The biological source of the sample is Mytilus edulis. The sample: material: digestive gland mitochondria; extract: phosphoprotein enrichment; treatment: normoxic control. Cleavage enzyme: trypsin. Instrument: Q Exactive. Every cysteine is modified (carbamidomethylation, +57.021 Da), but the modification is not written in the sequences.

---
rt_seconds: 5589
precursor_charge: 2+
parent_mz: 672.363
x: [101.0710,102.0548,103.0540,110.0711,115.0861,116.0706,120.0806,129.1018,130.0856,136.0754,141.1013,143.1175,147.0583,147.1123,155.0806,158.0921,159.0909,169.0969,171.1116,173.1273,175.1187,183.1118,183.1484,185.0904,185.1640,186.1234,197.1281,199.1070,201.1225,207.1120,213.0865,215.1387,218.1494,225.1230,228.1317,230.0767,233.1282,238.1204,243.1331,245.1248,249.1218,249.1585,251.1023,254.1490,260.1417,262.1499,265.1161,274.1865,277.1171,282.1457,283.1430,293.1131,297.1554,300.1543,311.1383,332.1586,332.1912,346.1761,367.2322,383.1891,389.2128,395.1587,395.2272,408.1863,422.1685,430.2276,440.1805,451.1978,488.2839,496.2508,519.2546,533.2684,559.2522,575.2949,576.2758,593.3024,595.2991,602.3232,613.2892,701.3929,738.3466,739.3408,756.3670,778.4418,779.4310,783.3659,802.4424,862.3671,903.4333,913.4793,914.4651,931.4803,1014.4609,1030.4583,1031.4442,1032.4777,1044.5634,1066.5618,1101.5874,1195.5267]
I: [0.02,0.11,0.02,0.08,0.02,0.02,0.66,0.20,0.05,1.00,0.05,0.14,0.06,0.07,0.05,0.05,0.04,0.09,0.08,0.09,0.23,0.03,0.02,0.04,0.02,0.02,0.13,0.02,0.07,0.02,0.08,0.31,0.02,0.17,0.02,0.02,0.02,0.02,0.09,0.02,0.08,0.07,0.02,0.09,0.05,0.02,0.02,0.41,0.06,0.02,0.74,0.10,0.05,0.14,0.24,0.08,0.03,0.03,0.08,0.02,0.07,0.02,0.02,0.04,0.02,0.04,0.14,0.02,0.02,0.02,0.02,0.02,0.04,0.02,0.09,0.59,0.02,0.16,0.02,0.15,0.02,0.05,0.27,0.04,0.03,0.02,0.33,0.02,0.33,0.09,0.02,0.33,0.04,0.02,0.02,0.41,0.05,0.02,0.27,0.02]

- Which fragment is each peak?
  175.1187 -> y1, 274.1865 -> y2, 389.2128 -> y3, 488.2839 -> y4, 602.3232 -> y5, 701.3929 -> y6, 802.4424 -> y7, 931.4803 -> y8, 1044.5634 -> y9, 1101.5874 -> y10, 243.1331 -> b2, 300.1543 -> b3, 158.0921 -> y1-NH3, 913.4793 -> y8-H2O, 225.1230 -> b2-H2O, 282.1457 -> b3-H2O, 395.2272 -> b4-H2O, 102.0548 -> a1, 215.1387 -> a2

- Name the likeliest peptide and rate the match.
  ELGLETVNVDVR (prob. 99%)
Probably mixed in: FYEFYPAYSR (2+, m/z 671.81): 262.1499 -> y2, 311.1383 -> b2, 440.1805 -> b3, 496.2508 -> y4, 593.3024 -> y5, 756.3670 -> y6, 903.4333 -> y7, 1032.4777 -> y8